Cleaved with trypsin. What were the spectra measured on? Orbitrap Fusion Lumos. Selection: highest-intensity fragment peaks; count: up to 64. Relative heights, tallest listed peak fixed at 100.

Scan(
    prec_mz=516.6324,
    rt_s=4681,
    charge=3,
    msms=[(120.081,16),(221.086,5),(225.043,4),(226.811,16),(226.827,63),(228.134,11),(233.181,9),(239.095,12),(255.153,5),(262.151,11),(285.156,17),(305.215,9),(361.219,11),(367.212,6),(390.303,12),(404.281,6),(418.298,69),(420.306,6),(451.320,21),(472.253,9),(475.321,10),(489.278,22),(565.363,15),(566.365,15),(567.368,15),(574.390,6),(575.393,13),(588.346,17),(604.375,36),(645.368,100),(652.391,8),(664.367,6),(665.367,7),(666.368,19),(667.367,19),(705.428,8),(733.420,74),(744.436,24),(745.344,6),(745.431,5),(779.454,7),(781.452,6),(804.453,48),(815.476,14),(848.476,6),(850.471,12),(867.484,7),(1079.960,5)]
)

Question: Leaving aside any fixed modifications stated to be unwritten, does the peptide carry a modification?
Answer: Yes, this peptide carries a TMTpro tag on the N-terminus.

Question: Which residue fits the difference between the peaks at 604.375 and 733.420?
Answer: With a residue mass of 129.043, glutamate (E) matches the gap of 129.045.

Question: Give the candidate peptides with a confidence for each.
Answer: (tmtpro)-LWEAVGVQVSR
Posterior probability: 99%
Close rivals: -

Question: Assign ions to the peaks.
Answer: [(228.134, "VQ internal"), (262.151, "y2"), (285.156, "GVQ internal"), (305.215, "tag ion"), (361.219, "y3"), (390.303, "a1"), (418.298, "b1"), (472.253, "y4-NH3"), (489.278, "y4"), (588.346, "y5"), (604.375, "b2"), (645.368, "y6"), (705.428, "a3"), (733.420, "b3"), (744.436, "y7"), (804.453, "b4"), (815.476, "y8")]

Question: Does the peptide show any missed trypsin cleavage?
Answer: None present.

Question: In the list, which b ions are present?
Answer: b1, b2, b3 and b4.